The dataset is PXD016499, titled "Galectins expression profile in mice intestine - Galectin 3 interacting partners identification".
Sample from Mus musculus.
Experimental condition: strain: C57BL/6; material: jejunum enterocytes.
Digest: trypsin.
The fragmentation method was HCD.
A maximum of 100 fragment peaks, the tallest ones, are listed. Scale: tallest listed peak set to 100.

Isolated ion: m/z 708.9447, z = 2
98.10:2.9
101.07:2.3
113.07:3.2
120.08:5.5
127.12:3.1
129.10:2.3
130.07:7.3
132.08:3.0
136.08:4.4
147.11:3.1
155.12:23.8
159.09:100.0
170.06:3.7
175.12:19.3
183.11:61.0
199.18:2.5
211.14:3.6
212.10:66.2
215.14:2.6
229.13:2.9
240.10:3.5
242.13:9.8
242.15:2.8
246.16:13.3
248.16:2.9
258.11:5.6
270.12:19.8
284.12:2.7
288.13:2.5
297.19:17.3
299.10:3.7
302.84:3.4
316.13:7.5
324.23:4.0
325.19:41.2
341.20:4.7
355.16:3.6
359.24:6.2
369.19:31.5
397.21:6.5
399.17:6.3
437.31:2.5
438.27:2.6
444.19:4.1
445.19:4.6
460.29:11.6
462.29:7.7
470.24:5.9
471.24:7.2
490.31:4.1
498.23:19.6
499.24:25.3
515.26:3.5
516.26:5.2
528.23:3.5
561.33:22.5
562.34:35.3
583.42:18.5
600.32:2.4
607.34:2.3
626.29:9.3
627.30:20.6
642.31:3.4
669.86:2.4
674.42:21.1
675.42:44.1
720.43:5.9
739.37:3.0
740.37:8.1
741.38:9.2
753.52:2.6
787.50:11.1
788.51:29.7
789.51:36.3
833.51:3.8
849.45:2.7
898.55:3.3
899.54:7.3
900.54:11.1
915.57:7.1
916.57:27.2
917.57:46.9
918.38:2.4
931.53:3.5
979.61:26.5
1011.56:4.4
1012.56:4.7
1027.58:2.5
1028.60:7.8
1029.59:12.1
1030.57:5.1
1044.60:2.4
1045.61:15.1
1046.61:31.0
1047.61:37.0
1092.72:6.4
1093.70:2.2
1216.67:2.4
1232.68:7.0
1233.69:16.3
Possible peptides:
* [Delta:H(2)C(2)]-NALLPEGIPLLLK (probable, 85%)
Modified residues: an acetaldehyde adduct on the N-terminus | Calculated monoisotopic mass: 1415.8752 Da | Protein's organism: Mus musculus | Precursor neutral mass: 1415.875 Da | Order taken from the database: N1-A2, P5-E6, G7-I8
Annotated peaks:
147.11,y1 +K
583.42,y5
753.52,y7 +GI
979.61,y9 +PE
490.31,y9^2
1092.72,y10 +L
212.10,b2 +[Delta:H(2)C(2)]-NA
325.19,b3 +L
438.27,b4 +L
931.53,b9
1044.60,b10 +L
129.10,y1-H2O
1027.58,b10-NH3
113.07,a1
297.19,a3